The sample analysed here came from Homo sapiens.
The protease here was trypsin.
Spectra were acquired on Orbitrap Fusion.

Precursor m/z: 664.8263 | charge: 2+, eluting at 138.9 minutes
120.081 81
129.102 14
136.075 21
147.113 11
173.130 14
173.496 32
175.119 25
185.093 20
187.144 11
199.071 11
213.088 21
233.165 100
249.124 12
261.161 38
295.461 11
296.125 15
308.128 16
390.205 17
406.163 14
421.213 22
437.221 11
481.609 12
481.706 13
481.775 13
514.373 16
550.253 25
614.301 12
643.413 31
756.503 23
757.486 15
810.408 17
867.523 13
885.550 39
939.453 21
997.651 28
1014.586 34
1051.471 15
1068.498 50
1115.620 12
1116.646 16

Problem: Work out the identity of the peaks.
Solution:
147.113 → y1 +K
308.128 → y2 +C(+58.01)
421.213 → y3 +L
550.253 → y4 +E
810.408 → y6 +FL
939.453 → y7 +E
1068.498 → y8 +E
261.161 → b2 +LF
390.205 → b3 +E
129.102 → y1-H2O
1051.471 → y8-NH3
233.165 → a2
406.163 → FEE internal
120.081 → immonium F

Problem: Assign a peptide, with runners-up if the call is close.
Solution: LFEEFLELC(+58.01)K (confidence 0.99)
Another precursor seems to contribute: DPTEEIEILLR (2+), giving y1 175.119, b2 213.088, y4 514.373, y5 643.413, y6 756.503, y8 1014.586